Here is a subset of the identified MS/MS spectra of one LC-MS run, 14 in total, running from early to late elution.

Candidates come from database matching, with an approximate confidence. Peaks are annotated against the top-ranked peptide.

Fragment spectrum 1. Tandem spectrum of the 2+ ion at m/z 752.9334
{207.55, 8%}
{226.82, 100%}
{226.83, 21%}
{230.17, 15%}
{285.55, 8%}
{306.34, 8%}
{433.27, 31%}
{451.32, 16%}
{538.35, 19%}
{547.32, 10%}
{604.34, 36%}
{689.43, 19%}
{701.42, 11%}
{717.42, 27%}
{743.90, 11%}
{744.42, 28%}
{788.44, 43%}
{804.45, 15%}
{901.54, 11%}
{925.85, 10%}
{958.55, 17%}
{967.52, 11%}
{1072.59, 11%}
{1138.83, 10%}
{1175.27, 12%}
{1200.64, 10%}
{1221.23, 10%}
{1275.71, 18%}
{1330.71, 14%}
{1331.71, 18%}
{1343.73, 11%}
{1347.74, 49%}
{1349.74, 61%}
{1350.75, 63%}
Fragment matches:
451.32 y1 +K[TMTpro]
538.35 y2 +S
701.42 y3 +Y
788.44 y4 +S
901.54 y5 +I
958.55 y6 +G
1072.59 y7 +N
433.27 b1 +[TMTpro]-Q
547.32 b2 +N
604.34 b3 +G
717.42 b4 +I
804.45 b5 +S
967.52 b6 +Y
689.43 a4
744.42 parent-NH3²⁺
Candidate peptides:
1. [TMTpro]-QNGISYSK[TMTpro]	secure
Mods: a TMTpro tag on the N-terminus and a TMTpro tag on K8
Mass error: -1.3 ppm
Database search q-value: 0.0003

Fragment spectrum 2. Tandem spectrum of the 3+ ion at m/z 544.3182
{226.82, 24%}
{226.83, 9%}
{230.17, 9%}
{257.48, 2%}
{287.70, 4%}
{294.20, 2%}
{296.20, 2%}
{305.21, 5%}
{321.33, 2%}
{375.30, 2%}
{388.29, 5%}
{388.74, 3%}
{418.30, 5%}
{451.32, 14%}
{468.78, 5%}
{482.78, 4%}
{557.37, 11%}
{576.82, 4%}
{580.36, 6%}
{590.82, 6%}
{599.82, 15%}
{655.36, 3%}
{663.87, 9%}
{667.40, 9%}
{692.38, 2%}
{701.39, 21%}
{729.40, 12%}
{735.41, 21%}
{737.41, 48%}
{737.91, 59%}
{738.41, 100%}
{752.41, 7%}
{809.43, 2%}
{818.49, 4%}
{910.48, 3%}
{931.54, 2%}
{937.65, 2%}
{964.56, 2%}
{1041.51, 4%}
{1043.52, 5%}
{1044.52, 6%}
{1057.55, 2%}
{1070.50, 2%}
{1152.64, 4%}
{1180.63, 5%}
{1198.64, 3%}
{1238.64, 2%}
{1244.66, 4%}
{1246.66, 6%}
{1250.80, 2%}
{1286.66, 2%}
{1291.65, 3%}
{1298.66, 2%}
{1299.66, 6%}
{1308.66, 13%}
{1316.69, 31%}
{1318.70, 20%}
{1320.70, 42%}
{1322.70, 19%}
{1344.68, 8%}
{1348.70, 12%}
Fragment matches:
451.32 y1 +K[TMTpro]
580.36 y2 +E
667.40 y3 +S
910.48 y5 +NE
1057.55 y6 +F
418.30 b1 +[TMTpro]-I
287.70 b2²⁺ +R
964.56 b5 +FNE
482.78 b5²⁺
1180.63 b7 +SE
590.82 b7²⁺
557.37 b2-NH3
818.49 b4-NH3
1152.64 a7
305.21 cleaved tag
Candidate peptides:
1. [TMTpro]-IRFNESEK[TMTpro]	probable
Mods: a TMTpro tag on the N-terminus and a TMTpro tag on K8
Mass error: -0.5 ppm
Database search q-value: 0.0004

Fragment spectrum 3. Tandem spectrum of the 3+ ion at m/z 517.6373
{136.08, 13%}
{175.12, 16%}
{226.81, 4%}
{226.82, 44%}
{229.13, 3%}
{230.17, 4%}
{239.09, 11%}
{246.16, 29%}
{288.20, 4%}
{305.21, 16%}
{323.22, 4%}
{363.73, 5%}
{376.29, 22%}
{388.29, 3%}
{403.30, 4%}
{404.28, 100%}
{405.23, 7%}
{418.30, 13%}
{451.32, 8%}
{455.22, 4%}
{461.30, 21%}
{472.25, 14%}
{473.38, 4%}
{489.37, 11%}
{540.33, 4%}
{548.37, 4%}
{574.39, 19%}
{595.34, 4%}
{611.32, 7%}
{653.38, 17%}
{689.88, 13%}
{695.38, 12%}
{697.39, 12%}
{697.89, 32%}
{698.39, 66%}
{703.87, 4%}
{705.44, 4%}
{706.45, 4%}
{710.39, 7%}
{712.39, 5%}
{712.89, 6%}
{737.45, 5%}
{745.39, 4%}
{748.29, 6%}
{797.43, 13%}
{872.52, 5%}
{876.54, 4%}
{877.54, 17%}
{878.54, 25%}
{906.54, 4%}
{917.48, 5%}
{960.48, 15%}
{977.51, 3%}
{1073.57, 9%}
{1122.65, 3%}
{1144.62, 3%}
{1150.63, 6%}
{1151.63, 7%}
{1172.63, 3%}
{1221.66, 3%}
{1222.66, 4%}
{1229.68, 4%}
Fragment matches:
175.12 y1 +R
246.16 y2 +A
472.25 y4 +PE
977.51 y8
595.34 y10²⁺ +VL
461.30 b2 +[TMTpro]-GV
574.39 b3 +L
737.45 b4 +Y
540.33 b7²⁺ +SVR
653.38 b9²⁺ +PE
229.13 y2-NH3
455.22 y4-NH3
611.32 y5-NH3
710.39 y6-NH3
797.43 y7-NH3
960.48 y8-NH3
1073.57 y9-NH3
1172.63 y10-NH3
136.08 Imm-Y
305.21 cleaved tag
Candidate peptides:
1. [TMTpro]-GVLYSVRPEAR	secure
Mods: a TMTpro tag on the N-terminus
Mass error: -0.0 ppm
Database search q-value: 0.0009

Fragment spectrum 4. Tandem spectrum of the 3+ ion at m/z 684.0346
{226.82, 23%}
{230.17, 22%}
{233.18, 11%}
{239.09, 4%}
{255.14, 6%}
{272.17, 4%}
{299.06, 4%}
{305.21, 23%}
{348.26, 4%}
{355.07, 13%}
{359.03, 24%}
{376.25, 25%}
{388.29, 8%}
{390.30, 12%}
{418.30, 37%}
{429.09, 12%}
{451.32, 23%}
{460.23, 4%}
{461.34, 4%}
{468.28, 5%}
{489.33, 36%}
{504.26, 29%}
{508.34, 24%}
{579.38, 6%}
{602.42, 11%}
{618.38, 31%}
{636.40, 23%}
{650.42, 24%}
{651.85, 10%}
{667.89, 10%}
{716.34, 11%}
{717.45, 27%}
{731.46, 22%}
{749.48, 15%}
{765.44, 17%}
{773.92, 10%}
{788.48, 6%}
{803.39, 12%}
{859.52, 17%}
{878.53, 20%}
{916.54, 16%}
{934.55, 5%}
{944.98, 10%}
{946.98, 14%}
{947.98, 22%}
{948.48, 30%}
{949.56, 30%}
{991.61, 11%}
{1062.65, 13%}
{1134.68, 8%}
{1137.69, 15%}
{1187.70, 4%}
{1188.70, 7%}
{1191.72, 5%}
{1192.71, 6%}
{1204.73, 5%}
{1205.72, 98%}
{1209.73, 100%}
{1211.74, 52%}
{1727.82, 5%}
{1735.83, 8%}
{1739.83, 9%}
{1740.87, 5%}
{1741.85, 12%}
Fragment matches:
272.17 y2 +PR
504.26 y4 +MT
716.34 y6 +PD
468.28 b1 +[TMTpro]-Y
803.39 b4 +GYD
667.89 b6²⁺ +VK[TMTpro]
773.92 b8²⁺ +PD
255.14 y2-NH3
305.21 cleaved tag
Candidate peptides:
1. [TMTpro]-YGYDVK[TMTpro]PDMTPR	probable
Mods: a TMTpro tag on the N-terminus and a TMTpro tag on K6
Mass error: -1.5 ppm
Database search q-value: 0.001

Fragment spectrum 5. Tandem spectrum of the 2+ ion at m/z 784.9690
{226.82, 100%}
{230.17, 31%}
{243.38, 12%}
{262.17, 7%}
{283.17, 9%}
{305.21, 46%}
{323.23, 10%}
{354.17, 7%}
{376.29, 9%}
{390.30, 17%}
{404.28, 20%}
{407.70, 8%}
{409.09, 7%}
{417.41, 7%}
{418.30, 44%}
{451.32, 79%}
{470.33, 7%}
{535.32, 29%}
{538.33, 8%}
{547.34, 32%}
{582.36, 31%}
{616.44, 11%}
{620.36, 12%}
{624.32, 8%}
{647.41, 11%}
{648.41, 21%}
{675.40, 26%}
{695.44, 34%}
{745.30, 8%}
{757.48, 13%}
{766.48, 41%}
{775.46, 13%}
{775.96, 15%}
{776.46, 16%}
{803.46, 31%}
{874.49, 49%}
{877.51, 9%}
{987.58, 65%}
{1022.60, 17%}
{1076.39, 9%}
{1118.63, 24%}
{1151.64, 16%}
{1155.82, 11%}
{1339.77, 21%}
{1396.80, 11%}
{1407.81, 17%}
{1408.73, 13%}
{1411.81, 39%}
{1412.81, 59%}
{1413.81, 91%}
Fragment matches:
451.32 y1 +K[TMTpro]
582.36 y2 +M
695.44 y3 +L
766.48 y4 +A
1022.60 y6 +QQ
1151.64 y7 +E
418.30 b1 +[TMTpro]-L
547.34 b2 +E
675.40 b3 +Q
803.46 b4 +Q
874.49 b5 +A
987.58 b6 +L
1118.63 b7 +M
877.51 y5-NH3
390.30 a1
647.41 a3
775.46 a4
775.96 parent-H2O²⁺
776.46 parent-NH3²⁺
305.21 cleaved tag
Candidate peptides:
1. [TMTpro]-LEQQALMK[TMTpro]	secure
Mods: a TMTpro tag on the N-terminus and a TMTpro tag on K8
Mass error: -1.2 ppm
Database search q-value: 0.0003

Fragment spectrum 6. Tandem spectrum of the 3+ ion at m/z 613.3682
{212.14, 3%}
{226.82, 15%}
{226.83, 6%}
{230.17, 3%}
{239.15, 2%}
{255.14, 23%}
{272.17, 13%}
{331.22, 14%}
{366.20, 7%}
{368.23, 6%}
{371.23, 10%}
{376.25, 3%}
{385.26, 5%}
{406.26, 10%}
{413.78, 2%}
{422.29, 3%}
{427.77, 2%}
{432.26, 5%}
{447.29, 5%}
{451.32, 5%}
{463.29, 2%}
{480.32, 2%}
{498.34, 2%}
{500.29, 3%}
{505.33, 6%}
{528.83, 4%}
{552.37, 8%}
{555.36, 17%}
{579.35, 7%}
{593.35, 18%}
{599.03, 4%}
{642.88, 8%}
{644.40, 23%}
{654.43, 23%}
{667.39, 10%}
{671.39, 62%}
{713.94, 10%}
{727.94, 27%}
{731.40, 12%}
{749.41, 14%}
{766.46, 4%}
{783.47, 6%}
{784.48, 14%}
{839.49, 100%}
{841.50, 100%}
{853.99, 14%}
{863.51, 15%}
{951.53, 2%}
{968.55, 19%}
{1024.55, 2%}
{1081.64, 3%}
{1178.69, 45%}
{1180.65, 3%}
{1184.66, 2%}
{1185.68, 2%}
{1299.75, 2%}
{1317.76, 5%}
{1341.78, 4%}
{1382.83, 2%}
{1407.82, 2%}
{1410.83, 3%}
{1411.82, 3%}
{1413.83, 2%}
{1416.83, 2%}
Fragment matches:
451.32 y1 +K[TMTpro]
552.37 y2 +T
667.39 y3 +D
766.46 y4 +V
863.51 y5 +P
432.26 y5²⁺
376.25 b1 +[TMTpro]-A
447.29 b2 +A
749.41 b5 +SQS
731.40 b5-H2O
Candidate peptides:
1. [TMTpro]-AASQSIIPVDTK[TMTpro]	probable
Mods: a TMTpro tag on the N-terminus and a TMTpro tag on K12
Mass error: +1.2 ppm
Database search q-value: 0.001

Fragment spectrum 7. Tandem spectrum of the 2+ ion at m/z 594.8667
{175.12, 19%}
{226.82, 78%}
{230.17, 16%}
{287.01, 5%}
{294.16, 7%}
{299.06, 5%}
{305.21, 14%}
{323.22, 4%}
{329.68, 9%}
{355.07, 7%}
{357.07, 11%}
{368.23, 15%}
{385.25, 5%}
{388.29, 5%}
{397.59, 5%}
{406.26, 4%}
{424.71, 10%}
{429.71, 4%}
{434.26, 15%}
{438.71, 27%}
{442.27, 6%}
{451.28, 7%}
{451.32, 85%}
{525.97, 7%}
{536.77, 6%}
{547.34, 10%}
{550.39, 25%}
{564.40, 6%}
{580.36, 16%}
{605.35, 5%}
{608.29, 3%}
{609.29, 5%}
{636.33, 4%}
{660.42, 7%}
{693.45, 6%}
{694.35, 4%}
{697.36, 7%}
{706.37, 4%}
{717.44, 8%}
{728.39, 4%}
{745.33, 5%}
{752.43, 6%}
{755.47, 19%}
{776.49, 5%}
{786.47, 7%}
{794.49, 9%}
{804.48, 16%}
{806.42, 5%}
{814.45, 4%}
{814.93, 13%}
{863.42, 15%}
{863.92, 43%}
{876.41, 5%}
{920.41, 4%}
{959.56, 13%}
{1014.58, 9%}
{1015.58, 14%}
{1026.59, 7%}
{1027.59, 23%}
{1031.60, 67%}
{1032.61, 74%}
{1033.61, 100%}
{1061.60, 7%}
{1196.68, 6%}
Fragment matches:
175.12 y1 +R
385.25 y3 +PL
755.47 y7
434.26 b1 +[TMTpro]-E
547.34 b2 +L
660.42 b3 +L
717.44 b4 +G
804.48 b5 +S
368.23 y3-NH3
786.47 b5-H2O
406.26 a1
305.21 cleaved tag
Candidate peptides:
1. [TMTpro]-ELLGSPLR	probable
Mods: a TMTpro tag on the N-terminus
Mass error: -0.9 ppm
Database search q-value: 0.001

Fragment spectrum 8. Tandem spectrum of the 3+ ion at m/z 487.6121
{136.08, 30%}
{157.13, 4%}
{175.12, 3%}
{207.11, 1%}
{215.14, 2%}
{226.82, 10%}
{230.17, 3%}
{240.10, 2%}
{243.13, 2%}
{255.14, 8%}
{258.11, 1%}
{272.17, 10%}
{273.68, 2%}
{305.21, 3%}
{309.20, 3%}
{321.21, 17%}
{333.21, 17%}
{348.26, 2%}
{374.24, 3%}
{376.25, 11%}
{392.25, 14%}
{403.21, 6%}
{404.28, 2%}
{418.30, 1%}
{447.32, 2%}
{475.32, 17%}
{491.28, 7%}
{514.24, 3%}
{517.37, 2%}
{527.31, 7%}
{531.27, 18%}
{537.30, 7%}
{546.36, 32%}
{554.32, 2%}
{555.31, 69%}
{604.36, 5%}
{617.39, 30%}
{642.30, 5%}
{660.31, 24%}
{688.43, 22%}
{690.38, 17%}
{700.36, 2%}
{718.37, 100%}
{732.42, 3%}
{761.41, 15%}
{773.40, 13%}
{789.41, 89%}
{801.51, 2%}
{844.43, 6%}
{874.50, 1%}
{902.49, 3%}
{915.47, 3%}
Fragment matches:
175.12 y1 +R
272.17 y2 +P
403.21 y3 +M
531.27 y4 +Q
660.31 y5 +E
773.40 y6 +L
844.43 y7 +A
915.47 y8 +A
376.25 b1 +[TMTpro]-A
475.32 b2 +V
546.36 b3 +A
617.39 b4 +A
688.43 b5 +A
801.51 b6 +L
255.14 y2-NH3
514.24 y4-NH3
642.30 y5-H2O
348.26 a1
447.32 a2
305.21 cleaved tag
Candidate peptides:
1. [TMTpro]-AVAAALEQMPR	secure
Mods: a TMTpro tag on the N-terminus
Mass error: +0.2 ppm
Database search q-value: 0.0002

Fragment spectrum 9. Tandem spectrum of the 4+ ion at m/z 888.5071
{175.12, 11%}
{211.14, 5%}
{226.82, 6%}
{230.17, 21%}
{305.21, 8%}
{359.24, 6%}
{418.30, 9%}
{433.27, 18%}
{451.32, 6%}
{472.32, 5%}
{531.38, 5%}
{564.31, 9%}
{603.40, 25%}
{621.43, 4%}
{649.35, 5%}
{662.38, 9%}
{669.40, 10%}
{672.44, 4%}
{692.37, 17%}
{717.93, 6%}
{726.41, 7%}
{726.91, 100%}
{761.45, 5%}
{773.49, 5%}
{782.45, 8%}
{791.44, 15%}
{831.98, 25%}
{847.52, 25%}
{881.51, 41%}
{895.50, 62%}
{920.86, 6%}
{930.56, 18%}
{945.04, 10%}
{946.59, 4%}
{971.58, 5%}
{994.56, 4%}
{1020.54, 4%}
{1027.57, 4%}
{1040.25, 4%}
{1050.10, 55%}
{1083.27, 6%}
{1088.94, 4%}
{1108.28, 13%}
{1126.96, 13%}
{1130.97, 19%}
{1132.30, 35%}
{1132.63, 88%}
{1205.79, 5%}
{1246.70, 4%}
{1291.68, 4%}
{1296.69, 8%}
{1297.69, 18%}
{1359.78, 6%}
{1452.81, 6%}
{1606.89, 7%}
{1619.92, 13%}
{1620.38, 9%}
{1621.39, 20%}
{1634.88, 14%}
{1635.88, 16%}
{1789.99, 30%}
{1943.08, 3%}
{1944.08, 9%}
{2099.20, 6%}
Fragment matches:
175.12 y1 +R
359.24 y3 +AL
472.32 y4 +I
672.44 y6 +TV
773.49 y7 +T
1205.79 y8 +K[TMTpro]
603.40 y8²⁺
717.93 y10²⁺ +ND
782.45 y11²⁺ +E
1789.99 y13 +PE
895.50 y13²⁺
945.04 y14²⁺ +V
2099.20 y16 +PL
1050.10 y16²⁺
920.86 y20³⁺
1040.25 y23³⁺ +MQV
433.27 b1 +[TMTpro]-Q
564.31 b2 +M
692.37 b3 +Q
791.44 b4 +V
669.40 b7²⁺ +GGK[TMTpro]
1452.81 b8 +D
726.91 b8²⁺
831.98 b10²⁺ +PL
881.51 b11²⁺ +V
994.56 b13²⁺ +PE
211.14 internal PL
662.38 internal NDK[TMTpro]
305.21 cleaved tag
Candidate peptides:
1. [TMTpro]-QMQVGGK[TMTpro]DPLVPEENDK[TMTpro]TTVIALR	secure
Mods: a TMTpro tag on the N-terminus, a TMTpro tag on K7 and a TMTpro tag on K17
Mass error: -0.5 ppm
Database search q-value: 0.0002
Probable second peptide in the scan: [TMTpro]-IINGEVPEGLK[TMTpro] [z=2] - y1 451.32, b2 531.38, y3 621.43, y5 847.52, b6 930.56, y6 946.59, y9 1246.70, y10 1359.78

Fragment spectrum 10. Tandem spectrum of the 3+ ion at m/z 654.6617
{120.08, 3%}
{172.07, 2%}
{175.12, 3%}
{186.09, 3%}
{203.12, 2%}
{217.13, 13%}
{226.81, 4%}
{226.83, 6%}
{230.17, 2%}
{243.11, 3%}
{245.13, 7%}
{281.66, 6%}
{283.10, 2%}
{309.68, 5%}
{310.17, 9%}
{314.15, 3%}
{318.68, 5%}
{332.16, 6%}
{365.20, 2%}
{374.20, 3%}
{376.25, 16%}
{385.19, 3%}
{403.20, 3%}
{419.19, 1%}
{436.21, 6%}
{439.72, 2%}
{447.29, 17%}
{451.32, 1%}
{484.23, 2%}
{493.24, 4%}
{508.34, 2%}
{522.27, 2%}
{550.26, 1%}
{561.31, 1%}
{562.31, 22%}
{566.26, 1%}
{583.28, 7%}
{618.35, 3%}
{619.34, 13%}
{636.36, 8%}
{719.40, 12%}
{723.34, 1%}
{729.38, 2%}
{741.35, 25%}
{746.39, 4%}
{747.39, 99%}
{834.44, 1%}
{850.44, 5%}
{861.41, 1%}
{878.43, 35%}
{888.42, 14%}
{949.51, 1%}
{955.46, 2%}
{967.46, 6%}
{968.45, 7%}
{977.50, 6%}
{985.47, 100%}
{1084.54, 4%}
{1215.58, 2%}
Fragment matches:
175.12 y1 +R
436.21 y4 +SSS
583.28 y5 +F
741.35 y7 +SA
888.42 y8 +F
985.47 y9 +P
493.24 y9²⁺
1084.54 y10 +V
1215.58 y11 +M
376.25 b1 +[TMTpro]-A
447.29 b2 +A
562.31 b3 +D
619.34 b4 +G
747.39 b5 +Q
878.43 b6 +M
977.50 b7 +V
332.16 y3-NH3
419.19 y4-NH3
566.26 y5-NH3
723.34 y7-H2O
967.46 y9-H2O
484.23 y9-H2O²⁺
729.38 b5-H2O
861.41 b6-NH3
719.40 a5
850.44 a6
949.51 a7
186.09 internal GQ
217.13 internal PF-CO
245.13 internal PF
403.20 internal PFSA
550.26 internal PFSAF
120.08 Imm-F
Candidate peptides:
1. [TMTpro]-AADGQMVPFSAFSSSR	secure
Mods: a TMTpro tag on the N-terminus
Mass error: -0.2 ppm
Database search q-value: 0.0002

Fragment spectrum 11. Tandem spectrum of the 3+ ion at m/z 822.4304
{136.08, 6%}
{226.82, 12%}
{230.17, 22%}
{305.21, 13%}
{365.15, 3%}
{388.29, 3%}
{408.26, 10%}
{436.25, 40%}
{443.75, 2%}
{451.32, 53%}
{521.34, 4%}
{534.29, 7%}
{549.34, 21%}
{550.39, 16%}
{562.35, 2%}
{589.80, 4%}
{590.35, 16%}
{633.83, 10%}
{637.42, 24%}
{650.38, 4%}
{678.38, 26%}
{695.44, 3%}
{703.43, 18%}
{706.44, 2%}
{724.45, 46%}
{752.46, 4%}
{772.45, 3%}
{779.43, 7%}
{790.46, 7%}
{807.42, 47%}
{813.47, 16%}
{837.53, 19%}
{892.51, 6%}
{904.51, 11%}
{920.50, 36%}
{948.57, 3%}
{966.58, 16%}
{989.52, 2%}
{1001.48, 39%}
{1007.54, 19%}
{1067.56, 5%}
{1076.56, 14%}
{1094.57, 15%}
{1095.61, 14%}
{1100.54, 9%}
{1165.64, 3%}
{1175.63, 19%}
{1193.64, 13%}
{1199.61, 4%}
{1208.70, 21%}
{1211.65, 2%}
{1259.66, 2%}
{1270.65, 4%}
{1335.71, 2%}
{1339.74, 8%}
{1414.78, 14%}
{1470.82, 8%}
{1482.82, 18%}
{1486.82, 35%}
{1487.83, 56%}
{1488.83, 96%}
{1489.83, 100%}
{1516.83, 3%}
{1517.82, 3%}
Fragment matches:
1001.48 y9
1100.54 y10 +V
1199.61 y11 +V
1270.65 y12 +A
590.35 b3 +[TMTpro]-DGI
703.43 b4 +I
790.46 b5 +S
904.51 b6 +N
1067.56 b7 +Y
772.45 b5-H2O
562.35 a3
136.08 Imm-Y
305.21 cleaved tag
Candidate peptides:
1. [TMTpro]-DGIISNYQAVVPSTWNSGPR	probable
Mods: a TMTpro tag on the N-terminus
Mass error: +0.9 ppm
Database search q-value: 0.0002

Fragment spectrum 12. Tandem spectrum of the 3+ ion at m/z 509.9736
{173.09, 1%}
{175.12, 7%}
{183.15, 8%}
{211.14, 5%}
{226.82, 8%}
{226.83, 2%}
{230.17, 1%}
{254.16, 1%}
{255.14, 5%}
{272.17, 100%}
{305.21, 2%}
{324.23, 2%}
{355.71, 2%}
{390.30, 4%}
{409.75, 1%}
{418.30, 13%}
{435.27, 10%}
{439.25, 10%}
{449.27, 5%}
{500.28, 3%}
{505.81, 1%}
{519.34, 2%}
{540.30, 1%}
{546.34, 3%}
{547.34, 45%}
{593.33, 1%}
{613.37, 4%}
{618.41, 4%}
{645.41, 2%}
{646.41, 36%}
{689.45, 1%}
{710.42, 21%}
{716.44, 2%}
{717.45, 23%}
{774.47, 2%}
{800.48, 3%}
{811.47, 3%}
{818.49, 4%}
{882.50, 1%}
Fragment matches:
175.12 y1 +R
272.17 y2 +P
500.28 y4 +LD
613.37 y5 +L
710.42 y6 +P
355.71 y6²⁺
811.47 y7 +T
882.50 y8 +A
418.30 b1 +[TMTpro]-I
547.34 b2 +E
646.41 b3 +V
717.45 b4 +A
818.49 b5 +T
254.16 y2-H2O
255.14 y2-NH3
800.48 b5-H2O
390.30 a1
519.34 a2
618.41 a3
689.45 a4
173.09 internal AT
183.15 internal PL-CO
211.14 internal PL
324.23 internal PLL
439.25 internal PLLD
305.21 cleaved tag
Candidate peptides:
1. [TMTpro]-IEVATPLLDPR	secure
Mods: a TMTpro tag on the N-terminus
Mass error: -0.2 ppm
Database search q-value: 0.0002

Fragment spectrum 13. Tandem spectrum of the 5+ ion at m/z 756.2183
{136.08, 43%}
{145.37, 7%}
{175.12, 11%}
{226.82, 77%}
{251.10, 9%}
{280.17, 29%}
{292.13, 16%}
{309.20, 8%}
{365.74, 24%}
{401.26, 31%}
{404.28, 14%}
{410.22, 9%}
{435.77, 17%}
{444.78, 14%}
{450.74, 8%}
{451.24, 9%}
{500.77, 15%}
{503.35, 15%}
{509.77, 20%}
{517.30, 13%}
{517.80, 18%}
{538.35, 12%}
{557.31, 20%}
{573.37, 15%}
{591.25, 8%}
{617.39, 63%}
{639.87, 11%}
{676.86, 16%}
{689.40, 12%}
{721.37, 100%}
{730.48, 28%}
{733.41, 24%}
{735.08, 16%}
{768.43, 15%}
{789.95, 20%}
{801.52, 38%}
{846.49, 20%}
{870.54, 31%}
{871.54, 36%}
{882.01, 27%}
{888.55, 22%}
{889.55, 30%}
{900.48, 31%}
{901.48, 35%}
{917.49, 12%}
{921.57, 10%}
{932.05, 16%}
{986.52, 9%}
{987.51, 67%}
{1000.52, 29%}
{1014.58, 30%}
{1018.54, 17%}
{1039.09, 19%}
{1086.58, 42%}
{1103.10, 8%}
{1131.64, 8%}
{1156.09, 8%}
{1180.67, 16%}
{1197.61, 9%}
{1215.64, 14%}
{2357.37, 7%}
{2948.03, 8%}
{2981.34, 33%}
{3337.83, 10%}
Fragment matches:
538.35 y2 +SK[TMTpro]
1014.58 y6
676.86 y9²⁺ +NSH
733.41 y10²⁺ +L
789.95 y11²⁺ +L
846.49 y12²⁺ +L
882.01 y13²⁺ +A
1039.09 y16²⁺ +TNV
1103.10 y17²⁺ +Q
721.37 b4
917.49 b6 +PV
1018.54 b7 +T
1131.64 b8 +I
1000.52 b7-H2O
Candidate peptides:
1. [TMTpro]-ESAEPVTIVSTGPQTNVALLLNSHPELHSK[TMTpro]	probable
Mods: a TMTpro tag on the N-terminus and a TMTpro tag on K30
Mass error: -1.4 ppm
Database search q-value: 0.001

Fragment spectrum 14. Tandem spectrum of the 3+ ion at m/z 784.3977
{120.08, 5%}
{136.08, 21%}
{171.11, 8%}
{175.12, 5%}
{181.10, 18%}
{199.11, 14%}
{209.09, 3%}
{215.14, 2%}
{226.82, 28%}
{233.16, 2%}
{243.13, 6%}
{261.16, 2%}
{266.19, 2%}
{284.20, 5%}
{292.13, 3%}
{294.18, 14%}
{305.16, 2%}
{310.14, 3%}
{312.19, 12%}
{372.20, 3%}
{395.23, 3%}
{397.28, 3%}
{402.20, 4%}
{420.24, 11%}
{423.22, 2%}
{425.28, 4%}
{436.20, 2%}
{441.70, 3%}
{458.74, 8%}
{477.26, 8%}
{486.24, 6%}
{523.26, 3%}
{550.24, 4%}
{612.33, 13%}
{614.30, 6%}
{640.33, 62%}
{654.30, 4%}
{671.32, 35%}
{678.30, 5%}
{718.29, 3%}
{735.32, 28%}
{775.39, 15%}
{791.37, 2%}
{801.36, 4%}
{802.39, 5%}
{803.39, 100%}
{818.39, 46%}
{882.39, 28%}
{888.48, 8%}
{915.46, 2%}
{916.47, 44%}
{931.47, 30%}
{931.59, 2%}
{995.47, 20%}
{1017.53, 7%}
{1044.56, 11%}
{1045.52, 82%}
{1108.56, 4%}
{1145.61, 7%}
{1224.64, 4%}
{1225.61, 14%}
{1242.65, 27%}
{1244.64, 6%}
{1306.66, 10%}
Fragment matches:
175.12 y1 +R
436.20 y3 +NM[Oxidation]
550.24 y4 +N
678.30 y5 +Q
735.32 y6 +G
882.39 y7 +F
441.70 y7²⁺
995.47 y8 +L
1108.56 y9 +I
1306.66 y11 +PT
420.24 b1 +[TMTpro]-D
477.26 b2 +G
640.33 b3 +Y
803.39 b4 +Y
916.47 b5 +L
1045.52 b6 +E
372.20 y3-CH4SO
486.24 y4-CH4SO
614.30 y5-CH4SO
671.32 y6-CH4SO
718.29 y6-NH3
818.39 y7-CH4SO
931.47 y8-CH4SO
1044.56 y9-CH4SO
1145.61 y10-CH4SO
1242.65 y11-CH4SO
1225.61 b8-H2O
612.33 a3
775.39 a4
888.48 a5
1017.53 a6
171.11 internal PT-CO
181.10 internal PT-H2O
199.11 internal PT
215.14 internal TI
233.16 internal LF-CO
243.13 internal LE
261.16 internal LF
294.18 internal PTI-H2O
312.19 internal PTI
425.28 internal PTIL
120.08 Imm-F
136.08 Imm-Y
Candidate peptides:
1. [TMTpro]-DGYYLEPTILFGQNNM[Oxidation]R	probable
Mods: a TMTpro tag on the N-terminus and oxidation on M16
Mass error: +5.3 ppm
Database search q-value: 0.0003

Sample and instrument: Enzymatic digestion was performed using trypsin. The spectra were recorded on Orbitrap Fusion Lumos.